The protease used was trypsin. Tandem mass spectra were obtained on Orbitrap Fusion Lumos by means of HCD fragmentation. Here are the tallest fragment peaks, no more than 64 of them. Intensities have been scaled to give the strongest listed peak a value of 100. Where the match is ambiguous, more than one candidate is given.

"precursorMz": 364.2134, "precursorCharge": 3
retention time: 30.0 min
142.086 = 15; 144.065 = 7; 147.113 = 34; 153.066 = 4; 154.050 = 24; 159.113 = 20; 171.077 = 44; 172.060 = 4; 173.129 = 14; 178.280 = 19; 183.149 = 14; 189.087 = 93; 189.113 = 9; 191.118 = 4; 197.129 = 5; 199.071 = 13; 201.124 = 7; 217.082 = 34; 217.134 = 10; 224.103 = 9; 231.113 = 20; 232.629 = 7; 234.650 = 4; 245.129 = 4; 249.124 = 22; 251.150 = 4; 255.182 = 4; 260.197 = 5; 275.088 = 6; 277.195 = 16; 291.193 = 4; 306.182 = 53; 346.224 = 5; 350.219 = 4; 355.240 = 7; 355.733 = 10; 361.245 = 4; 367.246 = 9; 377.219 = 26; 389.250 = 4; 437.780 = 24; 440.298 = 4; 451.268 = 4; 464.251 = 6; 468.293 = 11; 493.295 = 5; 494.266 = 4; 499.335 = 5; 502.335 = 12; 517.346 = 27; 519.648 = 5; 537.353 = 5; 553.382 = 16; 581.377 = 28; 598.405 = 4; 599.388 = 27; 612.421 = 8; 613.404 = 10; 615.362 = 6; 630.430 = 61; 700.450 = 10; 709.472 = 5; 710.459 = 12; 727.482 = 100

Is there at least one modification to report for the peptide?
Modifications to report: none.

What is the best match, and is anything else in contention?
SEFPIRTLK
Certainty: 99%

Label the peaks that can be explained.
y1: 147.11
a2: 189.09
b2-H2O: 199.07
b2: 217.08
int(FP-CO): 217.13
int(FP): 245.13
y2: 260.20
y6-H2O++: 355.24
y6-NH3++: 355.73
y3: 361.25
int(PIR): 367.25
y7++: 437.78
b8-NH3++: 464.25
int(PIRT): 468.29
y8-H2O++: 493.30
y4-H2O: 499.34
y4: 517.35
int(PIRTL): 581.38
y5-H2O: 612.42
y5-NH3: 613.40
y5: 630.43
y6-H2O: 709.47
y6-NH3: 710.46
y6: 727.48

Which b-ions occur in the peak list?
b2.

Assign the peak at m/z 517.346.
m/z 517.346 is identified as y4, representing the last 4 residues (RTLK), charge 1+.